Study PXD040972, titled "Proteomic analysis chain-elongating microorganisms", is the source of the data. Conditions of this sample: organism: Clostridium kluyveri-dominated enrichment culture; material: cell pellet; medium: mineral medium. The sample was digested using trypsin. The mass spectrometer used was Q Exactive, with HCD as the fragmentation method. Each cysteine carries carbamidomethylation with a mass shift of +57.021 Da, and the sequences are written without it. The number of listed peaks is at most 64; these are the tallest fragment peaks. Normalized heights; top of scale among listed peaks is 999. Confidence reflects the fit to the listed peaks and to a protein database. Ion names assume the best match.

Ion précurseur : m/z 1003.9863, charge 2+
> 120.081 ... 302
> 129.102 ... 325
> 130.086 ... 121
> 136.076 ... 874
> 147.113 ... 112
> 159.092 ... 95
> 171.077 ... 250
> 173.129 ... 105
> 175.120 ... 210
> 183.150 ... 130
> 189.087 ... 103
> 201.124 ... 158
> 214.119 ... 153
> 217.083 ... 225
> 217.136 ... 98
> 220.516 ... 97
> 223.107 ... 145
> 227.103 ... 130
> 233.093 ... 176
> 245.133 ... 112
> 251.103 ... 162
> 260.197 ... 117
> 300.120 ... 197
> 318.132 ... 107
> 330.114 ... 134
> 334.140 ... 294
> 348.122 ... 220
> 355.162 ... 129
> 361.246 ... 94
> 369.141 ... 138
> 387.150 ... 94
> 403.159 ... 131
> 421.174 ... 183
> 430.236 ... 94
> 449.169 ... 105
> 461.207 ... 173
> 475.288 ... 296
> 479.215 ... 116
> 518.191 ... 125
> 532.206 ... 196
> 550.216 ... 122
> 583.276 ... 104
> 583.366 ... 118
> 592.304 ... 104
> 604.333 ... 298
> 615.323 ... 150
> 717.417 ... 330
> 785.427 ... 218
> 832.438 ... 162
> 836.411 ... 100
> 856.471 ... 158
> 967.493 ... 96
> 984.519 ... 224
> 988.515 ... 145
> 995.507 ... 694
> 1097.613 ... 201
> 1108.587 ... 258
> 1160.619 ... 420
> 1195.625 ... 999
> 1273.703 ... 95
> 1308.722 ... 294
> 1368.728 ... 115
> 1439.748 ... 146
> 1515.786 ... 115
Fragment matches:
m/z 1195.63: y10+
m/z 136.08: imm. Y
m/z 995.51: y8+
m/z 717.42: y6+
m/z 129.10: y1-H2O+
m/z 604.33: y5+
m/z 475.29: y4+
m/z 334.14: b3-H2O+
m/z 1108.59: y9+
m/z 171.08: int(ST-H2O)
m/z 217.08: int(SE)
m/z 348.12: int(SEM)
m/z 300.12: int(TSE-H2O)
m/z 421.17: b4-H2O+
m/z 233.09: b2-H2O+
m/z 461.21: int(SEMI)
m/z 251.10: b2+
m/z 832.44: y7+
m/z 201.12: int(IS)
m/z 1439.75: y12+
m/z 223.11: a2+
m/z 330.11: int(SEM-H2O)
m/z 550.22: b5-H2O+
m/z 130.09: y1-NH3+
m/z 260.20: y2+
m/z 479.22: int(SIYD)
m/z 147.11: y1+
m/z 245.13: int(MI)
m/z 318.13: int(TSE)
m/z 173.13: int(IS-CO)
m/z 449.17: int(TSEM)
m/z 189.09: int(ST)
m/z 217.14: int(MI-CO)
m/z 361.25: y3+
Call: YSTSEMISIYDIENTIK
How sure: very high, 99%
Calculated monoisotopic mass: 2005.9554 Da
Mass error: +1.3 ppm
Intensity explained: 63%
Neutral mass: 2005.958 Da